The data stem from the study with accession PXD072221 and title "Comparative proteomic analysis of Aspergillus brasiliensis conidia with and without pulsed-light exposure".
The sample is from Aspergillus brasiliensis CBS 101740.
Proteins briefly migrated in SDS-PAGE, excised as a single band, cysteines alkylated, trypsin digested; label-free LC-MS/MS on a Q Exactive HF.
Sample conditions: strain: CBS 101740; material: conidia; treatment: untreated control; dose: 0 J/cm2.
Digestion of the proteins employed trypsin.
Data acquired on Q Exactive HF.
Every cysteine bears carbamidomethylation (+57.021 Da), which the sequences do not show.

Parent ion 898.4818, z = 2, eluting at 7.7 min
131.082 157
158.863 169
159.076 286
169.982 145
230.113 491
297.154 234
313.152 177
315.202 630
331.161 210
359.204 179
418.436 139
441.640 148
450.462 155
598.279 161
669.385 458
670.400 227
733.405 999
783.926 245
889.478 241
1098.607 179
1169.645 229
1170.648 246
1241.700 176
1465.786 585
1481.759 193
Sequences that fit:
1. SAATPAGAAETAKPKEPAK (strong)
PTMs: none; Chemical formula: C77H130N22O27; Precursor mass error: +0.8 ppm; Protein match: fumarate reductase (NADH) (ASPBRDRAFT_43079, A0A1L9UJ02); Position in protein: 393-411; Precursor neutral mass: 1794.949 Da; Order not fixed by the main ion series: S1-A2, P5-A8, E10-K13, P14-E16, P17-K19
Matched peaks: 315.202 y(3); 669.385 y(6); 1098.607 y(10); 1169.645 y(11); 1465.786 y(15); 733.405 y(15)^2+; 783.926 y(16)^2+; 159.076 b(2); 230.113 b(3); 331.161 b(4); 1481.759 b(16); 313.152 b(4)-H2O; 131.082 a(2); 889.478 parent-H2O^2+; 297.154 int(PAGA); 1170.648 y(11) isotope